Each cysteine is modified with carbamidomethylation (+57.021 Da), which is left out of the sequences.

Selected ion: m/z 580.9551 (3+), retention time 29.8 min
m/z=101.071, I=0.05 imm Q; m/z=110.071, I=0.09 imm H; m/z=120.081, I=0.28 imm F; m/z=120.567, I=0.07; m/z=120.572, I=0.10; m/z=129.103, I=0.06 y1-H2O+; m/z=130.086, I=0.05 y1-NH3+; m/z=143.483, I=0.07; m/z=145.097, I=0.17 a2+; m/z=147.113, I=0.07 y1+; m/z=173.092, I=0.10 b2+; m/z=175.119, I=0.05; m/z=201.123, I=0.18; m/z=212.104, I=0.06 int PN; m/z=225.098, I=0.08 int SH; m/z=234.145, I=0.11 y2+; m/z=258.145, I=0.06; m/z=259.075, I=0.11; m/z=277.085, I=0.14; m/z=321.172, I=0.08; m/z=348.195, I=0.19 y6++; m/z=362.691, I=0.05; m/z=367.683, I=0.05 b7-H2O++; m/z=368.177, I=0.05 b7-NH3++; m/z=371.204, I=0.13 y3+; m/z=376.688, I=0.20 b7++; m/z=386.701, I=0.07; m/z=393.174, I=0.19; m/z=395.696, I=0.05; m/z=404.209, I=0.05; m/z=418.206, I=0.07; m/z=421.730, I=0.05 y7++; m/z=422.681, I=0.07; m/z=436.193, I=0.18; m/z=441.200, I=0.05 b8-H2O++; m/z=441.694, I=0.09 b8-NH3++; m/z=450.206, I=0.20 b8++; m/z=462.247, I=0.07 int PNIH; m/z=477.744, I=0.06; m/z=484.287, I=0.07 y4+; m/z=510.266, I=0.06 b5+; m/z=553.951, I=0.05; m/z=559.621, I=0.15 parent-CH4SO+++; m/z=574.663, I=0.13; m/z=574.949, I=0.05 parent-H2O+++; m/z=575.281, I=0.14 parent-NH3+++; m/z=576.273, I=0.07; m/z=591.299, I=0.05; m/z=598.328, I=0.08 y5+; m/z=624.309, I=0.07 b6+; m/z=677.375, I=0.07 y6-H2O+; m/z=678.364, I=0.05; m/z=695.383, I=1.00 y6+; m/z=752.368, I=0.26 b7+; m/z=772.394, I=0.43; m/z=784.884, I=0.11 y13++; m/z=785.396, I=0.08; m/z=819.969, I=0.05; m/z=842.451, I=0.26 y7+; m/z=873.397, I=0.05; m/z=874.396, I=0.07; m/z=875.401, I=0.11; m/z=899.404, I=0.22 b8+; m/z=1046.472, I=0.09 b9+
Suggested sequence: TASHINQM[+15.9949]FPNIHSK - very high, 99%
Modified residues: oxidation on M8
Theoretical neutral mass: 1739.8413 Da
Mass error: +1.2 ppm
Matched intensity: 64%
Cleavages seen: 11 of 14
Measured neutral mass: 1739.843 Da
Cleavage: one end was not made by the enzyme
Order not fixed by the main ion series: T1-A2, S3-I5

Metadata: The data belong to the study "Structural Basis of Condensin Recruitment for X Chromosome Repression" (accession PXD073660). The origin of the sample is Caenorhabditis elegans. Conditions of this sample: treatment: BS3 cross-linking; dose: 0.5 mM BS3; extract: in-gel trypsin digest of cross-linked bands. The enzyme used for digestion was trypsin. Spectrometer: Orbitrap Ascend.